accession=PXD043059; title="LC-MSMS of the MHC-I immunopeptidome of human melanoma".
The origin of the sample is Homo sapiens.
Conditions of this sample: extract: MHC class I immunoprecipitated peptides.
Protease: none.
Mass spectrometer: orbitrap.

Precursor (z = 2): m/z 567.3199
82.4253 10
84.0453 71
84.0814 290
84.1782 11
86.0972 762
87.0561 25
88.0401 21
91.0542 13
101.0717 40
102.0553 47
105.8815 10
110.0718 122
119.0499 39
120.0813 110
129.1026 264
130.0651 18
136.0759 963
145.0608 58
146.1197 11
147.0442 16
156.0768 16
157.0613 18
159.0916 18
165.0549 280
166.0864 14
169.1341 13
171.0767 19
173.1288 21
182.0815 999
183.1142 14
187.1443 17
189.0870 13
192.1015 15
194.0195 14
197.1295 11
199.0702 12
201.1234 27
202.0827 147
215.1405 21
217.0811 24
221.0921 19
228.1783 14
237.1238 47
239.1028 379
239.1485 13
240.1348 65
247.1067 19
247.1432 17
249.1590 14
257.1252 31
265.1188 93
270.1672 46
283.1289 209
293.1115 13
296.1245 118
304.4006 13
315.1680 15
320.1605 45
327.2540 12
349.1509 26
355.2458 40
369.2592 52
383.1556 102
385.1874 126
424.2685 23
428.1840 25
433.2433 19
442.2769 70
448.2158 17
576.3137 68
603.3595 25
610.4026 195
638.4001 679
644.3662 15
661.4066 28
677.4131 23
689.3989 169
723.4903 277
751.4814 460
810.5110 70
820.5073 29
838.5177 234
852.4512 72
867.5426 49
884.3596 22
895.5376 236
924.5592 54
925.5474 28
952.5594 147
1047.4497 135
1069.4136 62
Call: RVVSPVLSGGY
Est. probability: 0.99
Elemental formula: C51H84N14O15
Precursor error: +1.0 ppm
Backbone bonds with an ion: 8 of 10
Protein: Ubiquitin-conjugating enzyme E2 Q1 (UBE2Q1, Q7Z7E8)
Measured neutral mass: 1132.625 Da
Ion assignments: L/I immonium (86.0972) | Y immonium (136.0759) | internal-SG (145.0608) | internal-PV-CO (169.1341) | internal-LS-CO (173.1288) | y1 (182.0815) | internal-LS-H2O (183.1142) | internal-PV (197.1295) | internal-LS (201.1234) | internal-SGG (202.0827) | y2-H2O (221.0921) | y2 (239.1028) | b2-NH3 (239.1485) | b5^2 (270.1672) | y3 (296.1245) | internal-LSGG (315.1680) | a3 (327.2540) | b3 (355.2458) | y4 (383.1556) | b4-H2O (424.2685) | b4 (442.2769) | a6 (610.4026) | b6 (638.4001) | a7 (723.4903) | b7 (751.4814) | b8-H2O (820.5073) | b8 (838.5177) | a9 (867.5426) | b9 (895.5376) | a10 (924.5592) | b10 (952.5594)